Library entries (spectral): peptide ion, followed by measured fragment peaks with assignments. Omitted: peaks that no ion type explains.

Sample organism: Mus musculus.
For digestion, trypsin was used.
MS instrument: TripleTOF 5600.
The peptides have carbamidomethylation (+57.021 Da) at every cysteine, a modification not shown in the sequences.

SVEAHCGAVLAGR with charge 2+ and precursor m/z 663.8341
110.072	18	imm. H
159.114	23	a2
175.121	14	y1
187.107	16	b2
218.059	7	internal-CG
286.150	7	y3-17
303.179	16	y3
416.264	18	y4
470.745	20	y9^2
496.257	13	a5
515.336	9	y5
524.253	14	b5
570.790	7	y11^2
586.366	7	y6
643.391	55	y7
684.271	7	b6
803.414	100	y8
812.339	9	b8
923.445	9	y9-17
940.477	23	y9
1011.498	21	y10
1140.574	13	y11
P(correct): 0.99